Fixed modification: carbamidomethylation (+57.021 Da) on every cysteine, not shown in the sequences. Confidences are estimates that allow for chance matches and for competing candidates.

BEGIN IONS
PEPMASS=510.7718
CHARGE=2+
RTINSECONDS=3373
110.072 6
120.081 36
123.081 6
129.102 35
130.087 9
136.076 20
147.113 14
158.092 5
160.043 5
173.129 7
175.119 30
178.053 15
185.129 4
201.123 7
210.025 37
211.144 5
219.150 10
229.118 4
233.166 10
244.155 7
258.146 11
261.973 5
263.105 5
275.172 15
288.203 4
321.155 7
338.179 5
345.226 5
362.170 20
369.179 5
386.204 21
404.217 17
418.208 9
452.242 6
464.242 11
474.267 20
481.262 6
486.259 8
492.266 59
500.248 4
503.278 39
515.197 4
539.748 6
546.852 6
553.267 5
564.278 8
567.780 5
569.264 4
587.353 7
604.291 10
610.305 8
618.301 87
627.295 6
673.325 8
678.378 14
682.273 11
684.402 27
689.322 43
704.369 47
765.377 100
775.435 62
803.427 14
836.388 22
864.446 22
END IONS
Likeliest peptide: GVVFDVEQK, probability 99%
Modified residues: none; Chemical formula: C46H73N11O15; Calculated mass: 1019.5288 Da; Mass error: +0.3 ppm; Share of listed intensity explained: 41%; Bond coverage: 7 of 8; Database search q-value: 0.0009; Source protein: Uncharacterized protein (CHLRE_02g092350v5, A8I9D0); Residues: 128-136; Organism: Chlamydomonas reinhardtii
Matched peaks: 765.377 y6, 618.301 y5, 503.278 y4, 120.081 Imm-F, 129.102 a2, 864.446 y7, 386.204 y3-H2O, 362.170 VFD internal, 404.217 y3, 275.172 y2, 147.113 y1, 258.146 y2-NH3, 130.087 y1-NH3, 486.259 y4-NH3, 500.248 b5-H2O

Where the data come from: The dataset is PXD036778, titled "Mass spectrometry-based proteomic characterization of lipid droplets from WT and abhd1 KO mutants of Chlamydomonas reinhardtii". The analysed material came from Chlamydomonas reinhardtii. The protein sample was treated with trypsin for digestion. Spectra were acquired on Q Exactive HF.